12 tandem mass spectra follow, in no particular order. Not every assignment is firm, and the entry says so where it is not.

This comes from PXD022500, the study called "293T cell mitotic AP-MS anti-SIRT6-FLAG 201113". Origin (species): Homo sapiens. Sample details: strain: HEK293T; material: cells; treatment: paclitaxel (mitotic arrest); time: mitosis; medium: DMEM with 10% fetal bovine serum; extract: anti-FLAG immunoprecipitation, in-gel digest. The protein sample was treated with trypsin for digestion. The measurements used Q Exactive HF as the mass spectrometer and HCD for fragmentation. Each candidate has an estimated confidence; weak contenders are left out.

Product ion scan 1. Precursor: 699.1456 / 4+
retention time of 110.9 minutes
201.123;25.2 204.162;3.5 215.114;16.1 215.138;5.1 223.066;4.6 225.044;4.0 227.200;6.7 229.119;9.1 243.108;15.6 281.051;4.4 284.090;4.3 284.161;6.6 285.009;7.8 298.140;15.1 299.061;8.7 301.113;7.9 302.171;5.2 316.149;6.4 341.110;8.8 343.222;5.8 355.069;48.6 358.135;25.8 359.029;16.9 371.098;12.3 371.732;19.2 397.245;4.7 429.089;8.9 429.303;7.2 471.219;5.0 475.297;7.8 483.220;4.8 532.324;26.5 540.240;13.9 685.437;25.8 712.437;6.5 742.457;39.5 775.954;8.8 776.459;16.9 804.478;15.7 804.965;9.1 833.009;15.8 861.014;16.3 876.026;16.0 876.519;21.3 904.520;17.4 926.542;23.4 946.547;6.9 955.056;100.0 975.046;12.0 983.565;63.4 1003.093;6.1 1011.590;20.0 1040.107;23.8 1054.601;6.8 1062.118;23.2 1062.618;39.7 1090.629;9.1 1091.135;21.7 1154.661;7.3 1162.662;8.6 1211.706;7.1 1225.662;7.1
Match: (cam)-NADLSITLGTSLQIRPSGNLPLATKR
Confidence in the match: 25%
Could also be: none
Assigned peaks:
ion	m/z
a2+	215.114
b2+	243.108
internal SIT-H2O	284.161
internal DLS-H2O	298.140
internal SIT	302.171
internal DLS	316.149
b3-NH3+	341.110
y6++	343.222
b3+	358.135
b4+	471.219
y4+	475.297
b5-H2O+	540.240
y6+	685.437
y14++	775.954
y16++	876.026
y17++	926.542
y18-NH3++	946.547
y18++	955.056
y19-NH3++	1003.093
y19++	1011.590
y20++	1062.118
y20++ iso1	1062.618

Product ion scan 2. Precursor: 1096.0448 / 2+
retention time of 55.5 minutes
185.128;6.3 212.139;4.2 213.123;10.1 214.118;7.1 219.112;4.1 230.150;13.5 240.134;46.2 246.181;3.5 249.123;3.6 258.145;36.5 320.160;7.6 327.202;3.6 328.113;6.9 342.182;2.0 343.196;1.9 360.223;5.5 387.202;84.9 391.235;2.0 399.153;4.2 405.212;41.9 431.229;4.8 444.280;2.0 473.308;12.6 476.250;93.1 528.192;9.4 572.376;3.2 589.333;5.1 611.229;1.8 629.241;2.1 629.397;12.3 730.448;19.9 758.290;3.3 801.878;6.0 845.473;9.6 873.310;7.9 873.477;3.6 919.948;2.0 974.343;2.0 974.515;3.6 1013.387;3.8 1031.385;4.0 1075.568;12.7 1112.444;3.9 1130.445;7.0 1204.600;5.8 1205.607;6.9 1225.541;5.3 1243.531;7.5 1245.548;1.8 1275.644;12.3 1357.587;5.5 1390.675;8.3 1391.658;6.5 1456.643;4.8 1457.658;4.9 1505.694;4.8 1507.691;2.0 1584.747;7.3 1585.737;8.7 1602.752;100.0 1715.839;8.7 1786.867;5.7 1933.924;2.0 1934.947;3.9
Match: (cam)-VTFALPDDAETEDTGVLNVK
Confidence in the match: 75%
Could also be: none
Assigned peaks:
ion	m/z
internal AL	185.128
internal NV	214.118
internal FA	219.112
a2+	230.150
b2-H2O+	240.134
y2+	246.181
internal TF	249.123
b2+	258.145
internal TFA	320.160
internal VLN	327.202
internal PDD	328.113
y3-NH3+	343.196
y3+	360.223
b3-H2O+	387.202
internal PDDA	399.153
b3+	405.212
y4+	473.308
b4+	476.250
internal PDDAE	528.192
y5+	572.376
b5+	589.333
internal PDDAET	629.241
y6+	629.397
y7+	730.448
y15++	801.878
y8+	845.473
y9+	974.515
y10+	1075.568
y11+	1204.600
y11+ iso1	1205.607
y12+	1275.644
y13+	1390.675
y14+	1505.694
y15-H2O+	1584.747
y15-H2O+ iso1	1585.737
y15+	1602.752
y16+	1715.839
y17+	1786.867
y18+	1933.924

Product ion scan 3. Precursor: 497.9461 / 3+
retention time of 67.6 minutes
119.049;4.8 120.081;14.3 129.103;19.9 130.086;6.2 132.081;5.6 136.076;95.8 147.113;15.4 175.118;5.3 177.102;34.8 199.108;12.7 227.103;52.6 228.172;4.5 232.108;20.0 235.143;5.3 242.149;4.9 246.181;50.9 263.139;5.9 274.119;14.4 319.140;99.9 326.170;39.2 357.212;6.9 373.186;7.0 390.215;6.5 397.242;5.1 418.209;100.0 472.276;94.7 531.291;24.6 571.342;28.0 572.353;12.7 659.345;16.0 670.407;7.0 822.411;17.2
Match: (cam)-FNVLQYVVPEVK
Confidence in the match: 75%
Could also be: none
Assigned peaks:
ion	m/z
imm(F)	120.081
y1-H2O+	129.103
y1-NH3+	130.086
imm(Y)	136.076
y1+	147.113
a1+	177.102
internal PE-CO	199.108
internal PE	227.103
y2-H2O+	228.172
internal YV-CO	235.143
internal LQ	242.149
y2+	246.181
internal YV	263.139
b2+	319.140
internal VPE	326.170
y3-H2O+	357.212
a3+	390.215
b3+	418.209
y4+	472.276
b4+	531.291
y5+	571.342
b5+	659.345
y6+	670.407
b6+	822.411

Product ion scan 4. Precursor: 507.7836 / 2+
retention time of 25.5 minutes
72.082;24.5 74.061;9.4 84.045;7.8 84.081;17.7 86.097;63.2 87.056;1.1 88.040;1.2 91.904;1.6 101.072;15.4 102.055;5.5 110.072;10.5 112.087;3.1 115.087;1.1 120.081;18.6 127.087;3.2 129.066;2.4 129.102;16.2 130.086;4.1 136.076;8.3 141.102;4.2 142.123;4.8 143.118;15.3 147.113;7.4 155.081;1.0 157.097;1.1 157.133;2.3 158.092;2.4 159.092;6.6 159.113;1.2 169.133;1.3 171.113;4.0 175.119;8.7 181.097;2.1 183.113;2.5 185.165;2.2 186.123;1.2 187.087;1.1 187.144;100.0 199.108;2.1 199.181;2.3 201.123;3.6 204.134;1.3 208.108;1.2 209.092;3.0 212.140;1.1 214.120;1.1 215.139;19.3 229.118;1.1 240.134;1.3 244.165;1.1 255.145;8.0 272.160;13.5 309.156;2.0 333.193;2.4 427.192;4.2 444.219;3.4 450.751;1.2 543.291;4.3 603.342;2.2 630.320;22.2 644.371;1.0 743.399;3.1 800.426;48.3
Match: TIGISVD(cam)PR
Confidence in the match: 75%
Could also be: none
Assigned peaks:
ion	m/z
imm(V)	72.082
a1+	74.061
imm(L/I)	86.097
imm(R-NH3)	112.087
internal IG-CO	143.118
y1-NH3+	158.092
internal IG	171.113
y1+	175.119
internal IS-H2O	183.113
a2+	187.144
internal IS	201.123
b2+	215.139
a3+	244.165
y2-NH3+	255.145
b3+	272.160
y3-NH3+	427.192
y3+	444.219
y4+	543.291
y5+	630.320
b7+	743.399
y7+	800.426

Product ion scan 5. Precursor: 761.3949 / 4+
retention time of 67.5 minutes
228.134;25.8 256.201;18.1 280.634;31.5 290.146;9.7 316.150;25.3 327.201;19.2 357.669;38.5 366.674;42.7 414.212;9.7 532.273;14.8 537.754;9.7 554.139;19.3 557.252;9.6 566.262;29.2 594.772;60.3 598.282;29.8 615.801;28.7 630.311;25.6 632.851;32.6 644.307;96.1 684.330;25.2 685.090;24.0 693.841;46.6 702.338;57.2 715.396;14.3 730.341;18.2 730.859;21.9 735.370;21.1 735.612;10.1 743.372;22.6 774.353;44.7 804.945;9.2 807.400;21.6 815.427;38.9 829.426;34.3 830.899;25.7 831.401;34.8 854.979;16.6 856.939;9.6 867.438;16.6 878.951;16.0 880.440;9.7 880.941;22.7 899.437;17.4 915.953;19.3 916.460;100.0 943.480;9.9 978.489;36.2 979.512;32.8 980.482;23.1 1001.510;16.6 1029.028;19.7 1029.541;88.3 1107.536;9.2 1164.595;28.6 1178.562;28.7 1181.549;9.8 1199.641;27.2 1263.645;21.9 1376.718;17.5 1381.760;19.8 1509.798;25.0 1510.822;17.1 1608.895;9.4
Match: HVDAHATLND(cam)GVVVQVMGLLSNNNQALR
Confidence in the match: 65%
Could also be: none
Assigned peaks:
ion	m/z
internal LN	228.134
b5++	280.634
b6++	316.150
internal VVQ	327.201
b7-H2O++	357.669
b7++	366.674
b8-H2O++	414.212
b10-H2O++	557.252
b10++	566.262
b11++	594.772
b12++	644.307
b13++	693.841
b14++	743.372
b15++	807.400
y7+	829.426
b16++	856.939
y8-NH3+	899.437
y8+	916.460
y9+	1029.541
b22++	1164.595
y11+	1199.641

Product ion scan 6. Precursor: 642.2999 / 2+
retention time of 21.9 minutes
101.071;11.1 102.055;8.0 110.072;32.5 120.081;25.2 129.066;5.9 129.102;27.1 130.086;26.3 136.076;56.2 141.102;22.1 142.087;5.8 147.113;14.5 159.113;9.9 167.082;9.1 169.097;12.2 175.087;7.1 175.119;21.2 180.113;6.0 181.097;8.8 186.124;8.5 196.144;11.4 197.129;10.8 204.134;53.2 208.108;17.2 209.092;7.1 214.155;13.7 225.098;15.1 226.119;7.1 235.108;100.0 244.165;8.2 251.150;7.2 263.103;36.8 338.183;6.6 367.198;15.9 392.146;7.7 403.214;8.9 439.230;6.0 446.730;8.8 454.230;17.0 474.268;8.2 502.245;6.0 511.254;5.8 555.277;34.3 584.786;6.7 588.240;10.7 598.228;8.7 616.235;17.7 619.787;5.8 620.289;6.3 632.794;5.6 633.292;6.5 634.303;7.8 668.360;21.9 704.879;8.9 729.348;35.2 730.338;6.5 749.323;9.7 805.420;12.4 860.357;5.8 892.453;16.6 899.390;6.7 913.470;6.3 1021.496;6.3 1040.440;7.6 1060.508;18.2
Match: none found

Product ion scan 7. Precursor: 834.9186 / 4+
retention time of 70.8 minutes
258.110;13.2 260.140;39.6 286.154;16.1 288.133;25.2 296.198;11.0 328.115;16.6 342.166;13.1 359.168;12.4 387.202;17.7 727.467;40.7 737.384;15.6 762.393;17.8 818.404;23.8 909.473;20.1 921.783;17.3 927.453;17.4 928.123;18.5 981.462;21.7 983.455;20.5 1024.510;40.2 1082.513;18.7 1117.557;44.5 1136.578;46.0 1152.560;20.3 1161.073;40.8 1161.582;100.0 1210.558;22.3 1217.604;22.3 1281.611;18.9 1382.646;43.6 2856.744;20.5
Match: VATWVDETLSSVASKLEHTAQTYSELQGER picked at isotope +1
Confidence in the match: 90%
Could also be: none
Molecular formula: C144H227N39O52 | Calculated monoisotopic mass: 3334.6317 Da | Cleavages seen: 10 of 29
Assigned peaks:
ion	m/z
internal TW-CO	260.140
y2-H2O+	286.154
internal TW	288.133
internal TWV	387.202
y7+	818.404
y8+	981.462
y18++	1024.510
y9+	1082.513
y20++	1117.557
y21-NH3++	1152.560
y21++	1161.073
y21++ iso1	1161.582
y10+	1210.558
y22++	1217.604
y11+	1281.611
y12+	1382.646

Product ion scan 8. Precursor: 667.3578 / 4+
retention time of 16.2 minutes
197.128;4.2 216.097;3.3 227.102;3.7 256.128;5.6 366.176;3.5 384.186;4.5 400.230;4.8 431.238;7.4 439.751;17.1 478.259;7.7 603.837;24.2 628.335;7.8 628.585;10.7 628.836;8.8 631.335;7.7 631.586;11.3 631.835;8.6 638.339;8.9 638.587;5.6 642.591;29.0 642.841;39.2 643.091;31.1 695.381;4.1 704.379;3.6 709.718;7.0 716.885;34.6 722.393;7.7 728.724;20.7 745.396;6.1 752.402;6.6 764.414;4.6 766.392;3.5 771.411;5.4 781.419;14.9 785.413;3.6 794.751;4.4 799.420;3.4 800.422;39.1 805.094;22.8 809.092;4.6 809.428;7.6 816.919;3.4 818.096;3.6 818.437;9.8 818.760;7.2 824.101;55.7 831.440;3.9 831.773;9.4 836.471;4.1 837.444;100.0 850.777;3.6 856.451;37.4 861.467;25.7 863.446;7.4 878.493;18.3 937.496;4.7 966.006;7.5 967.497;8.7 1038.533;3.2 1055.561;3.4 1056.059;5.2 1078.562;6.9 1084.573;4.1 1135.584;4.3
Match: VPASQPRPESK(cam)PESQIPPQRPQR
Confidence in the match: 45%
Could also be: VPASQPRPE(cam)SKPESQIPPQRPQR [20%]; VPASQPRPESKPE(cam)SQIPPQRPQR [5%]
Assigned peaks under the best match:
ion	m/z
b2+	197.128
internal SQ	216.097
internal PE	227.102
internal PAS	256.128
internal PASQ	384.186
y3+	400.230
y7-NH3++	431.238
y7++	439.751
y12+++	478.259
y10++	603.837
y22++++	642.591
y22++++ iso1	642.841
y22++++ iso2	643.091
internal PPQRPQ	704.379
y12++	716.885
y18+++	728.724
internal PRPESK(cam)	752.402
y6-NH3+	764.414
y19+++	771.411
y20+++	800.422
y21+++	824.101
b22+++	831.440
b22+++ iso1	831.773
y22+++	856.451
y7-NH3+	861.467
y7+	878.493
y16++	966.006

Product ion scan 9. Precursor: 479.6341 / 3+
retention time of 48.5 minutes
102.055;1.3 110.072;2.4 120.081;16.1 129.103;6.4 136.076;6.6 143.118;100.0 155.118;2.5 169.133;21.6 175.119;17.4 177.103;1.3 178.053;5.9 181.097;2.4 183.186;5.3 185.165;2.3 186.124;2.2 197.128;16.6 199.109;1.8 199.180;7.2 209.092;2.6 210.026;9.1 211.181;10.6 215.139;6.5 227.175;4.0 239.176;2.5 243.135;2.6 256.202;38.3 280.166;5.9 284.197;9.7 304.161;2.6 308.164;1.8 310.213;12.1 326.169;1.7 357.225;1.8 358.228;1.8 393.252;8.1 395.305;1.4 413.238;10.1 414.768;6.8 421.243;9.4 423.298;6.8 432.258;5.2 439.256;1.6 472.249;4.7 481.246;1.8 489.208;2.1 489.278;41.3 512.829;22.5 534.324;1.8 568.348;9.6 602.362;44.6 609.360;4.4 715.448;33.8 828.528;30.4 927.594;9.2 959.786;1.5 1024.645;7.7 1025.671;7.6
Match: (cam)-LLEPVLLLGKER
Confidence in the match: 65%
Could also be: LLE(cam)PVLLLGKER [10%]
Assigned peaks under the best match:
ion	m/z
imm(E)	102.055
a1+	143.118
internal PV-CO	169.133
y1+	175.119
internal GK	186.124
internal PV	197.128
internal LL-CO	199.180
internal LE-CO	215.139
internal LL	227.175
internal LE	243.135
a2+	256.202
b2+	284.197
y2+	304.161
internal PVL	310.213
internal EPV	326.169
y6++	358.228
b3+	413.238
y7++	414.768
internal PVLL	423.298
y3+	432.258
internal LEPV	439.256
y4-NH3+	472.249
y4+	489.278
y9++	512.829
y10-H2O++	568.348
y5+	602.362
b5+	609.360
y6+	715.448
y7+	828.528
y8+	927.594
y9+	1024.645

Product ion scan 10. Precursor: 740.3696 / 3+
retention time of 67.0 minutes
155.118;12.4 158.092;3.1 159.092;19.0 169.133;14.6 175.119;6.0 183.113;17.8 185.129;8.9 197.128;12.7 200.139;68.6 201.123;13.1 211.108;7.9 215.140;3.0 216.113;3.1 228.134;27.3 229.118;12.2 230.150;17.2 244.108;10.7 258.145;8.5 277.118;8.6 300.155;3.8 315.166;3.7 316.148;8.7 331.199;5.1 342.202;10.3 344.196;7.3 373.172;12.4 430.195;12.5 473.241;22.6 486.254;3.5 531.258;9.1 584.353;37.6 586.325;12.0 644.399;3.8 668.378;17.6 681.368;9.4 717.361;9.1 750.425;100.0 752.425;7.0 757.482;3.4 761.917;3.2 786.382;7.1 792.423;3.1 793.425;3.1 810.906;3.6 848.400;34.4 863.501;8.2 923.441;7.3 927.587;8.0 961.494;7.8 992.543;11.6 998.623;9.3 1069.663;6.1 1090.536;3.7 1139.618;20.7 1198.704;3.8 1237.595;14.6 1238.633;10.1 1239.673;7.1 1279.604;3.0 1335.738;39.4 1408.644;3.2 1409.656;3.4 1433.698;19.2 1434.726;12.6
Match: NLSDIGWPVFEIPS(ph)PRPSK
Confidence in the match: 98%
Could also be: none
Molecular formula: C99H152N25O31P | Calculated monoisotopic mass: 2218.0824 Da | Cleavages seen: 10 of 18
Assigned peaks:
ion	m/z
imm(W)	159.092
internal PV-CO	169.133
internal LS-H2O	183.113
internal PV	197.128
a2+	200.139
internal LS	201.123
b2-NH3+	211.108
internal GW-CO	216.113
b2+	228.134
internal DI	229.118
internal GW	244.108
internal FE	277.118
b3+	315.166
internal LSD	316.148
y3+	331.199
internal PVF	344.196
internal SDIG	373.172
b4+	430.195
internal PVFE	473.241
y5+	584.353
internal PVFEI	586.325
y12-H3PO4++	668.378
y12++	717.361
y7-H3PO4+	750.425
b7+	786.382
y7+	848.400
y8-H3PO4+	863.501
y8+	961.494
y9-H3PO4+	992.543
y9+	1090.536
y10-H3PO4+	1139.618
y10+	1237.595
y12-H3PO4+	1335.738
y12+	1433.698

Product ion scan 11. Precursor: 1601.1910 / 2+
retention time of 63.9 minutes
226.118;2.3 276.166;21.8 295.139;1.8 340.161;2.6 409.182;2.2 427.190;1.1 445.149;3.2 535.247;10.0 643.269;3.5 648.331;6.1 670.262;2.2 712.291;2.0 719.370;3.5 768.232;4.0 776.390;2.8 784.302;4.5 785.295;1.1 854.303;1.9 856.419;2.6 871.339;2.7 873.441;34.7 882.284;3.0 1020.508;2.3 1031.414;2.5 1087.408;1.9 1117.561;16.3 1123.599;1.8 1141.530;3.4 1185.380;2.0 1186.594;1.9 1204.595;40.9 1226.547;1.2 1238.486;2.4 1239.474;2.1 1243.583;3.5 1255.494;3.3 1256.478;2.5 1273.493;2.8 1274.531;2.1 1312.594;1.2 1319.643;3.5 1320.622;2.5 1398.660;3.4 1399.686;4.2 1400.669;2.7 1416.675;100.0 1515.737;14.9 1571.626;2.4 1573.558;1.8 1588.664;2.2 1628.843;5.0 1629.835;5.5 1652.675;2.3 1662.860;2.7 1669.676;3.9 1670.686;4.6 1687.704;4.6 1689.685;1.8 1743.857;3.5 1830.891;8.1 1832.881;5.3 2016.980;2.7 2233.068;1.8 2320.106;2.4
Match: TC(cam)NS(ph)PQNSTDSVSDIVPDSPFPGALGSDTR
Confidence in the match: 90%
Could also be: T(ph)C(cam)NSPQNSTDSVSDIVPDSPFPGALGSDTR [5%]
Molecular formula: C128H202N37O55PS | Calculated monoisotopic mass: 3200.3605 Da | Cleavages seen: 19 of 29
Assigned peaks under the best match:
ion	m/z
internal PQ	226.118
y2+	276.166
internal PQN	340.161
internal PQNS	427.190
b4-H3PO4+	445.149
y5+	535.247
internal PQNSTD	643.269
y6+	648.331
b6-H3PO4+	670.262
y7+	719.370
b6+	768.232
y8+	776.390
b7-H3PO4+	784.302
y9-NH3+	856.419
b8-H3PO4+	871.339
y9+	873.441
b7+	882.284
y10+	1020.508
b10-H3PO4+	1087.408
y11+	1117.561
b10+	1185.380
y12-H2O+	1186.594
y12+	1204.595
b12-H3PO4+	1273.493
y13+	1319.643
y14-H2O+	1398.660
y14+	1416.675
y15+	1515.737
b14+	1573.558
b15-H3PO4+	1588.664
y16+	1628.843
y16+ iso1	1629.835
b16-H3PO4+	1687.704
y17+	1743.857
y18+	1830.891
y20+	2016.980
y22+	2233.068
y23+	2320.106

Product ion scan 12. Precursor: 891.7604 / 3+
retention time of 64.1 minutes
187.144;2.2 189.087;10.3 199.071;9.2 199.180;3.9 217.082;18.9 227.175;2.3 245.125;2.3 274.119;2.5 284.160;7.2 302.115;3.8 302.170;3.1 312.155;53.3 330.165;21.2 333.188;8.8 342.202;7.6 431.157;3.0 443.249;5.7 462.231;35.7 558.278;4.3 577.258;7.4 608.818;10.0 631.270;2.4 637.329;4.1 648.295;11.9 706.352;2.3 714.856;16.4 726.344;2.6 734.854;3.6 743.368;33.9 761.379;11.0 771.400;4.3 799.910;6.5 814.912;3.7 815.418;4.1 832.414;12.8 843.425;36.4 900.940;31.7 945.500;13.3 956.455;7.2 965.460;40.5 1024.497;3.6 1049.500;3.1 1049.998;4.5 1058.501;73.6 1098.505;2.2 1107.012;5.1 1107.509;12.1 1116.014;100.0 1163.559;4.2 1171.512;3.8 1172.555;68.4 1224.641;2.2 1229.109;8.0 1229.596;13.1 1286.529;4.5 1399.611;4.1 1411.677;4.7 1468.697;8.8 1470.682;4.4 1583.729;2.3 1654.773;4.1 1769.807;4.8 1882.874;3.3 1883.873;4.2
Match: DTILDWEDSLPDRD(cam)LALADEASR
Confidence in the match: 35%
Could also be: DTILDWEDSLPD(cam)RDLALADEASR [30%]
Assigned peaks under the best match:
ion	m/z
a2+	189.087
b2-H2O+	199.071
internal IL-CO	199.180
b2+	217.082
internal IL	227.175
y2-NH3+	245.125
internal DW-CO	274.119
internal DW	302.115
a3+	302.170
b3-H2O+	312.155
b3+	330.165
y3+	333.188
internal ILD	342.202
internal DWE	431.157
b4+	443.249
y4+	462.231
b5+	558.278
y5+	577.258
y6-NH3+	631.270
y11++	637.329
y6+	648.295
b6-H2O+	726.344
y13-NH3++	734.854
y13++	743.368
y7+	761.379
y14++	799.910
y8+	832.414
y15++	843.425
y16++	900.940
y9+	945.500
y17-H2O++	956.455
y17++	965.460
y18-H2O++	1049.500
y18-H2O++ iso1	1049.998
y18++	1058.501
y19-H2O++	1107.012
y19-NH3++	1107.509
y19++	1116.014
y20-H2O++	1163.559
y20++	1172.555
y13-NH3+	1468.697